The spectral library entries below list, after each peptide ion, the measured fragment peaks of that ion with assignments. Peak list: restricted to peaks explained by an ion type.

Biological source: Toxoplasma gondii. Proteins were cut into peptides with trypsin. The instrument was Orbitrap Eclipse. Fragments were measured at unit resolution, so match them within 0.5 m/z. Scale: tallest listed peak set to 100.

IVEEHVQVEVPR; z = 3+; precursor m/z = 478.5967
110.12 33 = Imm-H | 175.09 15 = y1 | 185.20 75 = a2 | 213.14 19 = b2
272.24 38 = y2 | 365.20 9 = y9+++ | 371.27 24 = y3 | 482.49 85 = y8++
500.33 37 = y4 | 501.36 12 = y4 isotope | 547.02 25 = y9++ | 599.44 41 = y5
611.47 55 = y10++ | 661.14 100 = y11++ | 709.48 14 = y6-H2O | 727.47 97 = y6
728.50 45 = y6 isotope | 826.57 88 = y7 | 827.55 30 = y7 isotope | 963.62 18 = y8
964.65 8 = y8 isotope
Estimated probability: 99%

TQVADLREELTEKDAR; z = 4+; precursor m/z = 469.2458
175.12 35 = y1 | 230.02 22 = b2 | 246.17 45 = y2 | 343.18 15 = y3-H2O
361.31 21 = y3 | 454.27 63 = y11+++ | 489.36 20 = y4 | 516.27 25 = y13+++
546.07 100 = y9++ | 549.34 31 = y14+++ | 618.46 19 = y5 | 680.72 37 = y11++
719.36 15 = y6 | 738.21 27 = y12++ | 773.63 38 = y13++
Estimated probability: 99%